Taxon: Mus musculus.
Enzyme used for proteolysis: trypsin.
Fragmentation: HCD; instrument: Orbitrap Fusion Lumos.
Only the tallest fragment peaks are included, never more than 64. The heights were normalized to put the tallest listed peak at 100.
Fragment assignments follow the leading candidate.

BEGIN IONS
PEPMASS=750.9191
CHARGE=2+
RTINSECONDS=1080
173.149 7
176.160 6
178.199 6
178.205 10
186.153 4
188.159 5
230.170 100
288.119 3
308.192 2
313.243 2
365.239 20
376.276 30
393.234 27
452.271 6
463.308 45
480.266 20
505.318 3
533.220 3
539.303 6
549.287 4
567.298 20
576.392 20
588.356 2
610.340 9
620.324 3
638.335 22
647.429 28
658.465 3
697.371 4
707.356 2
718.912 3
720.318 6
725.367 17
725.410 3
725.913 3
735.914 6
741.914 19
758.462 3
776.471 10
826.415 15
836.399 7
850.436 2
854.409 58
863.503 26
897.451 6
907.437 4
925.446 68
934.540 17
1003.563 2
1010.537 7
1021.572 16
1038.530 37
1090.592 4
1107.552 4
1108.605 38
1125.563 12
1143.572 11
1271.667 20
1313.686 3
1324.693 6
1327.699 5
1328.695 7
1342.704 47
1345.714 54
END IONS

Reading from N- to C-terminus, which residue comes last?
Lysine, K.

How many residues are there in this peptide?
Number of residues: 10.

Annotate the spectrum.
intact tag (230.170), internal-ASE (288.119), a1 (365.239), y1 (376.276), b1 (393.234), a2 (452.271), y2 (463.308), b2 (480.266), a3 (539.303), b3-H2O (549.287), b3 (567.298), y3 (576.392), a4 (610.340), b4-H2O (620.324), b4 (638.335), y4 (647.429), a5 (697.371), b5-H2O (707.356), b5 (725.367), prec-H2O 2+ (741.914), y5-H2O (758.462), y5 (776.471), a6 (826.415), b6-H2O (836.399), b6 (854.409), y6 (863.503), a7 (897.451), b7-H2O (907.437), b7 (925.446), y7 (934.540), y8-H2O (1003.563), a8 (1010.537), y8 (1021.572), b8 (1038.530), y9-H2O (1090.592), b9-H2O (1107.552), y9 (1108.605), b9 (1125.563)

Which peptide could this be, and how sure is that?
[TMT6plex]-YSSASEAISK[TMT6plex], near certain, 99%

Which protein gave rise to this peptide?
Carbonic anhydrase 1 (Ca1, P13634), residues 129 to 138; number of other genes with the same peptide: 1.

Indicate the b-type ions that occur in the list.
b1, b2, b3, b4, b5, b6, b7, b8 and b9.